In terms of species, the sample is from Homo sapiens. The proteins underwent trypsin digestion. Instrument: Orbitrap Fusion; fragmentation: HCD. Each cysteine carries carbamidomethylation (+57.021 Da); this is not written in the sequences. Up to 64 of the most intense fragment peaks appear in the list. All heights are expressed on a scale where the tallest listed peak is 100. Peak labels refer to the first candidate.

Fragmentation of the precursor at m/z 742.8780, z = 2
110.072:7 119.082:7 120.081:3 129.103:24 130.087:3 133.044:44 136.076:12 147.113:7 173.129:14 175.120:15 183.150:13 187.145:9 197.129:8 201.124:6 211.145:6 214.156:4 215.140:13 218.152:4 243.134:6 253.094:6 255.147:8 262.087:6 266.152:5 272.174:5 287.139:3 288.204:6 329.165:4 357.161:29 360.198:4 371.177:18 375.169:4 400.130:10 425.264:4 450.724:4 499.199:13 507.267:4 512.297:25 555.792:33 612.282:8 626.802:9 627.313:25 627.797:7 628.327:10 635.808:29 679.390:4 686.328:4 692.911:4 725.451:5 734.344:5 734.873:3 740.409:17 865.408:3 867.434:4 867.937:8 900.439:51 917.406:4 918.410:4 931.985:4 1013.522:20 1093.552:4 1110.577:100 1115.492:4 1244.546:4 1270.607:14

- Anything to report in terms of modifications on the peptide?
  None.

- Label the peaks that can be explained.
  175.120 (y1) | 288.204 (y2) | 425.264 (y3) | 512.297 (y4) | 740.409 (y6) | 900.439 (y7) | 450.724 (y7^2) | 1013.522 (y8) | 507.267 (y8^2) | 1110.577 (y9) | 555.792 (y9^2) | 1270.607 (y10) | 635.808 (y10^2) | 686.328 (y11^2) | 215.140 (b2) | 375.169 (b3) | 1093.552 (y9-17) | 626.802 (y10-18^2) | 197.129 (b2-18) | 357.161 (b3-18) | 187.145 (a2) | 183.150 (int PI-28) | 211.145 (int PI) | 262.087 (int TC) | 371.177 (int CPI) | 110.072 (H immonium) | 133.044 (C(cam) immonium)

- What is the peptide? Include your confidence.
  ITCPICIDSHIR (99%)

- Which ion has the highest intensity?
  mz=1110.577; ion=y9; description=the last 9 residues (PICIDSHIR), charge 1+